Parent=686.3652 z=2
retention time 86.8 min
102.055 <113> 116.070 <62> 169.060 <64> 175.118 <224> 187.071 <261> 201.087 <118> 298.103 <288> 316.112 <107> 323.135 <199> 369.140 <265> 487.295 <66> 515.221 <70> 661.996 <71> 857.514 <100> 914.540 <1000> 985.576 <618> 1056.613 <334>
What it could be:
1) EGEAAGGLSLQALR (99%)
Modifications: none
Elemental formula: C57H98N18O21
Precursor error: +0.3 ppm
Cleavages seen: 7 of 13
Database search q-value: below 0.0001
Protein: TIP41-like protein (CHLRE_17g734150v5, A0A2K3CR83)
Organism: Chlamydomonas reinhardtii
Stretches of unproven order: E1-G2, G7-L10, Q11-L13
Fragment annotation:
mz,ion
175.118,y1
487.295,y4
857.514,y8
914.540,y9
985.576,y10
1056.613,y11
187.071,b2
316.112,b3
169.060,b2-H2O
298.103,b3-H2O
369.140,b4-H2O
102.055,a1
201.087,int EA

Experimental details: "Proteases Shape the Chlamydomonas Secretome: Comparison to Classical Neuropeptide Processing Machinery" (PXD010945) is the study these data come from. Sample species: Chlamydomonas reinhardtii. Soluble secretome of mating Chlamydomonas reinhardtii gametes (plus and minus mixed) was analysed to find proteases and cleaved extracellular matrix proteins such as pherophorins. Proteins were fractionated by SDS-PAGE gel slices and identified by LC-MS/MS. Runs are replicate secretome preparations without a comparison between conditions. The sample: material: soluble secretome of mating gametes; extract: SDS-PAGE gel slice, tryptic digest. The proteins underwent trypsin digestion. What were the spectra measured on? Orbitrap Fusion.